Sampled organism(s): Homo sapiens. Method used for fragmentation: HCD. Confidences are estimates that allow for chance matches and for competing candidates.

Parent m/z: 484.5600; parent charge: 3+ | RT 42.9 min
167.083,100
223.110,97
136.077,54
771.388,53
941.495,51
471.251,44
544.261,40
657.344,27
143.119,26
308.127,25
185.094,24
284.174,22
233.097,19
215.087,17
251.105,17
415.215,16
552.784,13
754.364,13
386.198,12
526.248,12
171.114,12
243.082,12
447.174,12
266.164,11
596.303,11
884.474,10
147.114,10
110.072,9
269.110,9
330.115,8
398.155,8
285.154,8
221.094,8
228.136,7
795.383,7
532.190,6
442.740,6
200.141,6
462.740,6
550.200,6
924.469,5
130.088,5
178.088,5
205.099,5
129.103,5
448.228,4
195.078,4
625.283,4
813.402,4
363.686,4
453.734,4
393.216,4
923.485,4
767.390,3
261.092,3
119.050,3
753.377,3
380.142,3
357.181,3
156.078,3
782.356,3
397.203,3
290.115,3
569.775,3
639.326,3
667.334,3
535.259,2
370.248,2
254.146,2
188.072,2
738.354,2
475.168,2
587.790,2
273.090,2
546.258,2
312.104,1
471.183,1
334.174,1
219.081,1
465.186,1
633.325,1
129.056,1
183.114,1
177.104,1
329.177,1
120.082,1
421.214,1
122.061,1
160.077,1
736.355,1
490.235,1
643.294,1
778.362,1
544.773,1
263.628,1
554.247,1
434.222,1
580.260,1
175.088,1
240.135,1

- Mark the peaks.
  [(147.114, "y1"), (284.174, "y2"), (415.215, "y3"), (544.261, "y4"), (657.344, "y5"), (329.177, "y5^2"), (771.388, "y6"), (386.198, "y6^2"), (884.474, "y7"), (442.740, "y7^2"), (941.495, "y8"), (471.251, "y8^2"), (552.784, "y9^2"), (596.303, "y10^2"), (261.092, "b2"), (129.103, "y1-H2O"), (130.088, "y1-NH3"), (266.164, "y2-H2O"), (397.203, "y3-H2O"), (526.248, "y4-H2O"), (263.628, "y4-H2O^2"), (753.377, "y6-H2O"), (754.364, "y6-NH3"), (923.485, "y8-H2O"), (924.469, "y8-NH3"), (462.740, "y8-NH3^2"), (587.790, "y10-NH3^2"), (243.082, "b2-H2O"), (330.115, "b3-H2O"), (550.200, "b5-H2O"), (233.097, "a2"), (143.119, "int GL-CO"), (171.114, "int GL"), (200.141, "int LN-CO"), (219.081, "int MS"), (221.094, "int YG"), (223.110, "int SY-CO"), (228.136, "int LN"), (251.105, "int SY"), (269.110, "int MH"), (290.115, "int SYG-H2O"), (308.127, "int SYG"), (357.181, "int NIE"), (380.142, "int EMH-H2O"), (398.155, "int EMH"), (421.214, "int SYGL"), (110.072, "Imm-H"), (136.077, "Imm-Y")]

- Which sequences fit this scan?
  EMSYGLNIEMHK
Estimated probability: 0.90
Competing matches: -

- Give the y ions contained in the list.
  y1, y2, y3, y4, y5, y6, y7, y8, y9 and y10.